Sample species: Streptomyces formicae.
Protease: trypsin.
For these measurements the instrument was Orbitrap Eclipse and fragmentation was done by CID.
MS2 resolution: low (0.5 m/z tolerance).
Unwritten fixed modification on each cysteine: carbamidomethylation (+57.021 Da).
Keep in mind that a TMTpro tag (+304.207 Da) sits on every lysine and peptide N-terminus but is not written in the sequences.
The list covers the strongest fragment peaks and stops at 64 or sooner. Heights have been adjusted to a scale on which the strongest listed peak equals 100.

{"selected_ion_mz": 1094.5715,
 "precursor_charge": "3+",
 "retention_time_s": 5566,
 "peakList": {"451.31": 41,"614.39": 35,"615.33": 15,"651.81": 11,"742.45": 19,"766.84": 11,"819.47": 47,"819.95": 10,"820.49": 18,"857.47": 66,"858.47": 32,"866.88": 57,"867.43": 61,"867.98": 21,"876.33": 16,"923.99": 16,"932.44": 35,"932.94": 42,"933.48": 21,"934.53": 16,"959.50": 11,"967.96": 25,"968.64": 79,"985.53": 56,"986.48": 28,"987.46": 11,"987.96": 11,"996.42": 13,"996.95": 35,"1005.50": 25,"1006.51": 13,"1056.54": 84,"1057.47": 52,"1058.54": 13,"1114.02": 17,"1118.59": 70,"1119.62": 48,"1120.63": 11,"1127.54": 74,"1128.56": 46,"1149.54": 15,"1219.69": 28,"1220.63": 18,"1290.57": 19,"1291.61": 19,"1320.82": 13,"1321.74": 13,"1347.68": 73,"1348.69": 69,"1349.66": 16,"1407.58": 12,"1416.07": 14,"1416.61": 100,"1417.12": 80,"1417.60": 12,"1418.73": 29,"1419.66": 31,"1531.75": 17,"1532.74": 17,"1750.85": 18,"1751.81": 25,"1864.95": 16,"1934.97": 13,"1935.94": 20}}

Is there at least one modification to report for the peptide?
Modifications to report: none.

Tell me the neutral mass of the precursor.
The calculation (m/z − 1.00728) × 3 returns 3280.693 Da.

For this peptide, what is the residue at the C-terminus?
The residue is lysine (K).

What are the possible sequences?
1. LSSGAVDALTTDDSILAGYAAQDQYK - confident, 99%

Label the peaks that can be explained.
451.31,y1
614.39,y2
615.33,y2 iso1
742.45,y3
766.84,b13-H2O^2 or y11^2
819.47,b6 or b14^2
857.47,y4
858.47,y4 iso1
866.88,y13^2 or b15-H2O^2
876.33,b15^2
923.99,y14^2
932.94,b16^2
959.50,b17-H2O^2 or b17-NH3^2
967.96,b17^2
985.53,y5
986.48,y5 iso1
996.95,b18^2
1005.50,b8
1006.51,b8 iso1
1056.54,y6
1057.47,y6 iso1
1114.02,b20^2
1118.59,b9
1119.62,b9 iso1
1127.54,y7
1128.56,y7 iso1
1149.54,b21^2
1219.69,b10
1220.63,b10 iso1
1290.57,y8
1291.61,y8 iso1
1320.82,b11
1321.74,b11 iso1
1347.68,y9
1348.69,y9 iso1
1416.61,b25^2
1418.73,y10
1419.66,y10 iso1
1531.75,y11
1532.74,y11 iso1
1750.85,b15
1934.97,b17

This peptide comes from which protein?
Glutamate-binding protein of ABC transporter system (KY5_5909c, A0A291QHD0), residues 183 to 208.

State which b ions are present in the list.
b8, b9, b10, b11, b15, b16, b17, b18, b20, b21 and b25.